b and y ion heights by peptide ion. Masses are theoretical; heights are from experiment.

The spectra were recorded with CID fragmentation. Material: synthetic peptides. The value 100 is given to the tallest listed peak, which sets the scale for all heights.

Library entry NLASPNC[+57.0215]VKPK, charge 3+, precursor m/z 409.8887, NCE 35
(147.113, 1) <y1>
(228.134, 12) <b2>
(236.168, 1) <y4++>
(244.166, 1) <y2>
(299.171, 3) <b3>
(316.183, 1) <y5++>
(372.261, 1) <y3>
(373.205, 1) <y6++>
(386.203, 1) <b4>
(421.731, 6) <y7++>
(465.247, 16) <y8++>
(471.329, 1) <y4>
(483.256, 1) <b5>
(492.750, 2) <b9++>
(500.766, 100) <y9++>
(541.277, 1) <b10++>
(597.299, 1) <b6>
(631.360, 1) <y5>
(745.403, 1) <y6>
(757.330, 1) <b7>
(842.455, 1) <y7>
(856.398, 1) <b8>

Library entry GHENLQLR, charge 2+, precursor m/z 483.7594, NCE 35
(175.119, 4) <y1>
(195.088, 42) <b2>
(276.132, 1) <b5++>
(288.203, 7) <y2>
(324.130, 21) <b3>
(340.162, 1) <b6++>
(386.719, 1) <y6++>
(396.704, 1) <b7++>
(416.262, 13) <y3>
(438.173, 5) <b4>
(455.249, 17) <y7++>
(529.346, 9) <y4>
(551.257, 9) <b5>
(643.389, 44) <y5>
(679.316, 5) <b6>
(772.431, 100) <y6>
(792.400, 7) <b7>

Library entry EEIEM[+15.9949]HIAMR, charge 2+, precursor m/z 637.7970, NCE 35
(259.092, 7) <b2>
(306.159, 10) <y2>
(314.173, 3) <y5++>
(372.177, 3) <b3>
(377.197, 38) <y3>
(393.160, 2) <b6++>
(452.212, 7) <y7++>
(485.221, 1) <b8++>
(490.281, 25) <y4>
(508.754, 35) <y8++>
(550.741, 7) <b9++>
(573.276, 100) <y9++>
(627.340, 25) <y5>
(648.255, 1) <b5>
(774.375, 20) <y6>
(785.313, 10) <b6>
(898.398, 22) <b7>
(903.418, 24) <y7>
(969.435, 6) <b8>
(1016.502, 9) <y8>
(1100.475, 9) <b9>

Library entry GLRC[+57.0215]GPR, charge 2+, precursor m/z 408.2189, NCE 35
(171.113, 7) <b2>
(175.119, 20) <y1>
(244.126, 10) <b4++>
(245.116, 3) <y4++>
(272.172, 14) <y2>
(272.637, 27) <b5++>
(321.163, 8) <b6++>
(323.166, 10) <y5++>
(327.214, 13) <b3>
(329.193, 22) <y3>
(379.708, 100) <y6++>
(487.245, 8) <b4>
(489.224, 45) <y4>
(544.266, 15) <b5>
(641.319, 13) <b6>
(645.325, 1) <y5>
(758.409, 1) <y6>

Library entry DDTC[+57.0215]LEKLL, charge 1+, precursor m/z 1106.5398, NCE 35
(332.109, 1) <b3>
(373.281, 3) <y3>
(492.139, 2) <b4>
(502.324, 2) <y4>
(605.224, 8) <b5>
(615.408, 2) <y5>
(734.266, 23) <b6>
(775.438, 2) <y6>
(862.361, 8) <b7>
(876.486, 20) <y7>
(975.445, 100) <b8>
(991.513, 21) <y8>

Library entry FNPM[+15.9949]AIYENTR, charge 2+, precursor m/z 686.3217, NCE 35
(276.167, 16) <y2>
(359.171, 10) <b3>
(390.210, 3) <y3>
(398.203, 100) <y6++>
(507.240, 55) <y8++>
(519.252, 13) <y4>
(577.244, 20) <b5>
(612.788, 38) <y10++>
(795.400, 13) <y6>
(853.391, 17) <b7>
(866.437, 6) <y7>
(982.434, 4) <b8>
(1096.477, 29) <b9>
(1110.525, 26) <y9>
(1197.525, 44) <b10>
(1224.568, 7) <y10>

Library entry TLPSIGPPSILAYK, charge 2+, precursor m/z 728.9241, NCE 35
(215.139, 1) <b2>
(310.176, 1) <y2>
(312.192, 1) <b3>
(381.213, 1) <y3>
(399.224, 1) <b4>
(444.763, 1) <y8++>
(494.297, 5) <y4>
(512.308, 2) <b5>
(529.816, 1) <y10++>
(569.329, 5) <b6>
(573.332, 1) <y11++>
(607.381, 1) <y5>
(621.858, 100) <y12++>
(666.382, 1) <b7>
(678.400, 1) <y13++>
(694.413, 1) <y6>
(763.435, 1) <b8>
(791.466, 1) <y7>
(850.467, 1) <b9>
(888.519, 14) <y8>
(945.540, 19) <y9>
(963.551, 1) <b10>
(1058.625, 2) <y10>
(1076.635, 1) <b11>
(1145.656, 1) <y11>
(1147.672, 1) <b12>
(1242.709, 2) <y12>
(1310.735, 1) <b13>

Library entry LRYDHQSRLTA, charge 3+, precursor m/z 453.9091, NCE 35
(191.103, 4) <y2>
(217.132, 1) <b3++>
(270.192, 4) <b2>
(274.164, 1) <y5++>
(274.645, 1) <b4++>
(304.187, 1) <y3>
(338.193, 23) <y6++>
(343.174, 72) <b5++>
(406.722, 35) <y7++>
(407.204, 96) <b6++>
(433.256, 12) <b3>
(460.288, 6) <y4>
(464.236, 1) <y8++>
(528.770, 9) <b8++>
(545.767, 7) <y9++>
(547.320, 100) <y5>
(548.283, 74) <b4>
(585.312, 10) <b9++>
(623.818, 2) <y10++>
(635.836, 17) <b10++>
(675.378, 72) <y6>
(685.342, 54) <b5>
(812.437, 1) <y7>
(813.400, 1) <b6>
(900.432, 1) <b7>

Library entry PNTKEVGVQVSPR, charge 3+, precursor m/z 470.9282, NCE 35
(175.119, 5) <y1>
(180.106, 1) <y3++>
(212.103, 10) <b2>
(221.126, 1) <b4++>
(229.640, 2) <y4++>
(272.172, 14) <y2>
(285.648, 3) <b5++>
(293.669, 15) <y5++>
(313.151, 5) <b3>
(335.182, 10) <b6++>
(343.203, 4) <y6++>
(359.204, 62) <y3>
(363.693, 4) <b7++>
(371.714, 2) <y7++>
(413.227, 34) <b8++>
(421.248, 1) <y8++>
(441.246, 5) <b4>
(458.272, 100) <y4>
(477.256, 10) <b9++>
(485.769, 1) <y9++>
(526.790, 10) <b10++>
(549.817, 7) <y10++>
(570.288, 10) <b5>
(570.306, 10) <b11++>
(586.331, 77) <y5>
(600.341, 37) <y11++>
(618.833, 1) <b12++>
(657.362, 33) <y12++>
(669.357, 11) <b6>
(685.399, 2) <y6>
(726.378, 13) <b7>
(742.421, 8) <y7>
(825.446, 20) <b8>
(841.489, 2) <y8>
(953.505, 3) <b9>
(970.532, 2) <y9>
(1052.573, 1) <b10>
(1098.627, 1) <y10>
(1139.605, 1) <b11>

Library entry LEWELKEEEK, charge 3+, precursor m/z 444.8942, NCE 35
(147.113, 1) <y1>
(203.103, 1) <y3++>
(243.134, 22) <b2>
(267.624, 1) <y4++>
(276.155, 8) <y2>
(331.671, 1) <y5++>
(388.213, 1) <y6++>
(400.221, 1) <b6++>
(405.198, 1) <y3>
(429.213, 3) <b3>
(452.735, 1) <y7++>
(464.742, 1) <b7++>
(529.264, 3) <b8++>
(534.241, 4) <y4>
(545.774, 100) <y8++>
(558.256, 6) <b4>
(593.785, 1) <b9++>
(610.296, 58) <y9++>
(662.336, 2) <y5>
(671.340, 2) <b5>
(775.420, 4) <y6>
(799.435, 1) <b6>
(904.462, 1) <y7>
(928.477, 1) <b7>
(1057.520, 1) <b8>

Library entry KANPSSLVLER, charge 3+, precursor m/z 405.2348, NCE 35
(175.119, 3) <y1>
(200.139, 1) <b2>
(206.121, 1) <b4++>
(209.126, 8) <y3++>
(249.637, 9) <b5++>
(258.661, 19) <y4++>
(293.153, 1) <b6++>
(304.162, 23) <y2>
(314.182, 6) <b3>
(315.203, 12) <y5++>
(349.695, 39) <b7++>
(358.719, 10) <y6++>
(399.229, 29) <b8++>
(411.235, 1) <b4>
(417.246, 100) <y3>
(450.761, 2) <y8++>
(455.771, 32) <b9++>
(498.267, 7) <b5>
(516.314, 50) <y4>
(520.293, 6) <b10++>
(543.301, 2) <y10++>
(585.299, 16) <b6>
(629.398, 4) <y5>
(698.383, 47) <b7>
(716.430, 10) <y6>
(797.452, 8) <b8>
(803.462, 1) <y7>
(910.536, 1) <b9>

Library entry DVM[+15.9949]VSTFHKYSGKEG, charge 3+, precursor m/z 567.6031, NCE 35
(167.092, 1) <y3++>
(205.082, 1) <y2>
(215.103, 4) <b2>
(239.119, 1) <y5++>
(333.177, 1) <y3>
(362.138, 10) <b3>
(384.698, 4) <y7++>
(390.198, 1) <y4>
(453.227, 4) <y8++>
(461.206, 5) <b4>
(467.210, 1) <b8++>
(477.230, 4) <y5>
(526.762, 6) <y9++>
(531.258, 5) <b9++>
(548.238, 3) <b5>
(577.285, 4) <y10++>
(612.790, 3) <b10++>
(620.801, 26) <y11++>
(640.294, 5) <y6>
(649.286, 1) <b6>
(656.306, 2) <b11++>
(670.336, 54) <y12++>
(684.816, 1) <b12++>
(743.853, 100) <y13++>
(748.864, 6) <b13++>
(768.389, 2) <y7>
(793.388, 1) <y14++>
(796.355, 1) <b7>
(813.385, 1) <b14++>
(905.448, 1) <y8>
(933.413, 1) <b8>
(1052.516, 1) <y9>
(1061.508, 1) <b9>
(1153.564, 1) <y10>
(1224.572, 1) <b10>
(1240.596, 1) <y11>
(1368.625, 1) <b12>